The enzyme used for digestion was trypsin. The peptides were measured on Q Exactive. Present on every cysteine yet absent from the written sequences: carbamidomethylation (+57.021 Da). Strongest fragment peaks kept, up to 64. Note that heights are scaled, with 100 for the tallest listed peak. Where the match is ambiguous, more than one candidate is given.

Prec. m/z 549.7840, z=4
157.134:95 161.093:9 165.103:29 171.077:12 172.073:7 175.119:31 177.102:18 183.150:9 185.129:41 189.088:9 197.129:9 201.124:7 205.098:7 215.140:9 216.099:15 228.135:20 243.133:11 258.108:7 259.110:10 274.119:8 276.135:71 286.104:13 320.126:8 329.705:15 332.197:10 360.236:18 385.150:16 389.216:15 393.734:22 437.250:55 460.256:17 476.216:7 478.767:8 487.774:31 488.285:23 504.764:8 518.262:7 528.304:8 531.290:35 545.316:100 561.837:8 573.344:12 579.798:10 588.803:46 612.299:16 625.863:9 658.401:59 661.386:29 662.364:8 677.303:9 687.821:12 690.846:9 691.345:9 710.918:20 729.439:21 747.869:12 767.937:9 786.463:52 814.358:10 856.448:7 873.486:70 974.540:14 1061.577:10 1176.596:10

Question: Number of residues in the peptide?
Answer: 21 amino acid residues.

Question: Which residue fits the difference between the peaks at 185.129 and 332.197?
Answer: The gap amounts to 147.068; the matching residue is phenylalanine (F) at residue mass 147.068.

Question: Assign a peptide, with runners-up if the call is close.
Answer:
1) AIFQLENGFDSTSGALGQGKR	very strong, 99%

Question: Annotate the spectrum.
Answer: y1 at 175.119, y3 at 360.236, y5 at 545.316, y6 at 658.401, y6^2 at 329.705, y7 at 729.439, y8 at 786.463, y8^2 at 393.734, y9 at 873.486, y9^2 at 437.250, y10 at 974.540, y10^2 at 487.774, y11 at 1061.577, y11^2 at 531.290, y12 at 1176.596, y12^2 at 588.803, y14^2 at 690.846, y15^2 at 747.869, b2 at 185.129, b3 at 332.197, b4 at 460.256, b5 at 573.344, y10-H2O^2 at 478.767, y12-H2O^2 at 579.798, a2 at 157.134, ST-CO internal at 161.093, ST-H2O internal at 171.077, NG internal at 172.073, GF-CO internal at 177.102, ST internal at 189.088, GF internal at 205.098, LE-CO internal at 215.140, SGA internal at 216.099, LE internal at 243.133, FQ internal at 276.135, GFD internal at 320.126, IFQ internal at 389.216, FQLE internal at 518.262, y14^2 M+1 at 691.345